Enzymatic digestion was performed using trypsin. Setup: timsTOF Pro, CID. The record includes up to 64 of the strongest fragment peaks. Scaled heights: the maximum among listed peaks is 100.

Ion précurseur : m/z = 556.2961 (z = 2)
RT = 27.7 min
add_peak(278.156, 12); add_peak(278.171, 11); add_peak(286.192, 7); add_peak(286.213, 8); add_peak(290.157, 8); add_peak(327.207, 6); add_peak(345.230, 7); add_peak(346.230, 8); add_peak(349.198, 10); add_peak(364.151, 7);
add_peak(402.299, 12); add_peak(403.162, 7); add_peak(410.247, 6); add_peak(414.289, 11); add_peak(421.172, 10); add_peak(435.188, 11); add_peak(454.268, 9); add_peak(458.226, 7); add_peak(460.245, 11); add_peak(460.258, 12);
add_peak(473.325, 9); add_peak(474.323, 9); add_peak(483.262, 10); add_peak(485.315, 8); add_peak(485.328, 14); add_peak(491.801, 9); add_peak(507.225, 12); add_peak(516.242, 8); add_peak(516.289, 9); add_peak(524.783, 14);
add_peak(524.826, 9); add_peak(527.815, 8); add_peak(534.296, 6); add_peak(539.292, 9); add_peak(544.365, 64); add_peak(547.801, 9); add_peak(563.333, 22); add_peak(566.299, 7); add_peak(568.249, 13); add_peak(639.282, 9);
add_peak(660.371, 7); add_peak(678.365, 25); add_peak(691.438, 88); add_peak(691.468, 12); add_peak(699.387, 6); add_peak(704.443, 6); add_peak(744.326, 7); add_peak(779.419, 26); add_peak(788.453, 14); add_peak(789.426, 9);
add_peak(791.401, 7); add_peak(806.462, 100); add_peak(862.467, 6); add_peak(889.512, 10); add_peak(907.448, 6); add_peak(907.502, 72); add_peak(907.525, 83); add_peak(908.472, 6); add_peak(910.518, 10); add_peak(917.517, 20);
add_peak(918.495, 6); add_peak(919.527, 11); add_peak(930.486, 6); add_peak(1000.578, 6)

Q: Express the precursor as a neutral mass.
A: Applying (m/z − 1.00728) × 2 yields 1110.578 Da.

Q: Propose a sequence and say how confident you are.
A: [+57.0215]-FTDFAAVRK [85%]

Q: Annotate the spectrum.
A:
- a2, 278.156
- y2-NH3, 286.192
- b3-H2O, 403.162
- b3, 421.172
- y4, 473.325
- y5, 544.365
- parent-NH3²⁺, 547.801
- b4, 568.249
- b5, 639.282
- y6, 691.438
- y7-H2O, 788.453
- y7-NH3, 789.426
- y7, 806.462
- y8-H2O, 889.512
- y8, 907.502

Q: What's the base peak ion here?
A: Peak at m/z 806.462, assigned y7: the last 7 residues (DFAAVRK), charge 1+.